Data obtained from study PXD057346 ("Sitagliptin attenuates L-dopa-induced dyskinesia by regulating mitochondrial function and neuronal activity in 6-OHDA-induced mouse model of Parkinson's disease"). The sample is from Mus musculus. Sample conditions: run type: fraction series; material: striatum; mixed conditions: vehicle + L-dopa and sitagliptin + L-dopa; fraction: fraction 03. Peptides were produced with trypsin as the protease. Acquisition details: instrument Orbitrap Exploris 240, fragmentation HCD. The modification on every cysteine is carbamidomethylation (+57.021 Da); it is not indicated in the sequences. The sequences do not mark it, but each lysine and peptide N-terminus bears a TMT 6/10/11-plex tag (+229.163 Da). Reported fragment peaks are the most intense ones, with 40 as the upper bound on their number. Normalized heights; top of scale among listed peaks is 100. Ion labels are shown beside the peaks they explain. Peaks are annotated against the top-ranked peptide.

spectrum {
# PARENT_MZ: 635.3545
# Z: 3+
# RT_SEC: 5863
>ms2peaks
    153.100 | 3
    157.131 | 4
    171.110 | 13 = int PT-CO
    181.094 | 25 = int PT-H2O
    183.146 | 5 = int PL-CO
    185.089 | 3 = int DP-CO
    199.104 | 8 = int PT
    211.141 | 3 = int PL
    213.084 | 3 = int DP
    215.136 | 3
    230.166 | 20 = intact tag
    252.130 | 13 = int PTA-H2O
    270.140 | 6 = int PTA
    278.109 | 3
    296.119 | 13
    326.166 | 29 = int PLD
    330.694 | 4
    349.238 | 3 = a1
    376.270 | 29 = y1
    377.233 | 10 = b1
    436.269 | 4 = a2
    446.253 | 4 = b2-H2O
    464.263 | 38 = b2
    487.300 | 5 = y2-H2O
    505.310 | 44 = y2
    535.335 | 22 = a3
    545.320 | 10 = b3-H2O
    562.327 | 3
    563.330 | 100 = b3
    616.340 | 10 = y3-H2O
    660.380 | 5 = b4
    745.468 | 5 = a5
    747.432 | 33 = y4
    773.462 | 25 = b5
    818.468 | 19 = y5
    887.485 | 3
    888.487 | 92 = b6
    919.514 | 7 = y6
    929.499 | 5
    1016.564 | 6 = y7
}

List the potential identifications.
FSVPLDPTALEEK
Conf.: secure, 99%

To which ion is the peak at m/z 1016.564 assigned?
The peak at m/z 1016.564 is y7: the last 7 residues (PTALEEK), charge 1+.

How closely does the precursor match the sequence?
From the calculated m/z, 635.3642, an error of -15.3 ppm follows.

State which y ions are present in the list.
y1, y2, y4, y5, y6 and y7.

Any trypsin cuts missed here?
None were missed.